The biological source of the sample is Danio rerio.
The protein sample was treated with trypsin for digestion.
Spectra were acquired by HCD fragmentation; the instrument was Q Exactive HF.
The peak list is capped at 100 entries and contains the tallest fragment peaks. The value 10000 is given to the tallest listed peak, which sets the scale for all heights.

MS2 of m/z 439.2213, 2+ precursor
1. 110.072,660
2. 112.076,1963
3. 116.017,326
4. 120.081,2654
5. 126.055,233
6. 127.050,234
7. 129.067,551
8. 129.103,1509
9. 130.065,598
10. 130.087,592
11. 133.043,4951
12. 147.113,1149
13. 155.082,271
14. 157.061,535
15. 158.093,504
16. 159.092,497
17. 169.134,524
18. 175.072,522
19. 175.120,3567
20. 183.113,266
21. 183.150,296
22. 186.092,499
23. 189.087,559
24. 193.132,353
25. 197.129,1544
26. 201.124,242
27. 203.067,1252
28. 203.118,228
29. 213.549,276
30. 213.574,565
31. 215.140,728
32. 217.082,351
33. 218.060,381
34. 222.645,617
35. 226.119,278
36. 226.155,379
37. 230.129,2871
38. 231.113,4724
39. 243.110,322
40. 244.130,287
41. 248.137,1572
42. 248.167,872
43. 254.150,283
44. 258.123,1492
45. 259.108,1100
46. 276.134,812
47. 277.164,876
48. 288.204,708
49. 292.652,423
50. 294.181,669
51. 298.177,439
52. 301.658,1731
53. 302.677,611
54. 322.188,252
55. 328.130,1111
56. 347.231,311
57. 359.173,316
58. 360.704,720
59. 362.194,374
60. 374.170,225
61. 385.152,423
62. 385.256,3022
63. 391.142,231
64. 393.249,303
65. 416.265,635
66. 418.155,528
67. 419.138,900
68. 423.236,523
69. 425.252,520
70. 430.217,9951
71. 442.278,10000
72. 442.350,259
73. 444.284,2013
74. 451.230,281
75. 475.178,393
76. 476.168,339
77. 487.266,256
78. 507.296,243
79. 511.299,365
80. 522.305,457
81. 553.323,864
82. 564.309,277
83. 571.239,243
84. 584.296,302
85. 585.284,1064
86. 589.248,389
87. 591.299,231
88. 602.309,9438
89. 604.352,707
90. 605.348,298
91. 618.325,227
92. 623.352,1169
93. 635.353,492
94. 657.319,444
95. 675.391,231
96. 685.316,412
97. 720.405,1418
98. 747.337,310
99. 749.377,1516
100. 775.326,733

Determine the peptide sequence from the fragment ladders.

Precursor: m/z 439.2213; charge: 2+; neutral mass: 876.428 Da.

The y-ion series, read from the C-terminus, with a start of 19.018 (water plus a proton):
y1 175.120: +156.102 = R
y2 288.204: +113.084 = L/I
y3 385.256: +97.052 = P
y4 442.278: +57.022 = G
y5 602.309: +160.031 = C(+57.02)
y6 749.377: +147.068 = F
MH+ minus the last y ion: 128.06 = Q

The spectrum is assigned to QFC[Carbamidomethyl]GPLR, calculated mass 876.428 Da. The ladders do not distinguish L from I.

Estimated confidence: 99%
Labelled peaks: y1 at 175.120, y2 at 288.204, y3 at 385.256, y4 at 442.278, y5 at 602.309, y5++ at 301.658, y6 at 749.377, b2 at 276.134, y1-NH3 at 158.093, y4-NH3 at 425.252, y5-NH3 at 585.284, b2-H2O at 258.123, b2-NH3 at 259.108, b3-H2O at 418.155, b3-NH3 at 419.138, b4-H2O at 475.178, b6-H2O at 685.316, a2 at 248.137, prec-H2O++ at 430.217, GP internal at 155.082, C[Carbamidomethyl]G internal at 218.060, F immonium at 120.081, C(cam) immonium at 133.043
Further peaks fit a co-eluting peptide: SEDKEWVPVTK, charge 3, m/z 439.89; its peaks: y1 at 147.113, b2 at 217.082, y3 at 347.231, y4 at 444.284, b5 at 589.248, b6 at 775.326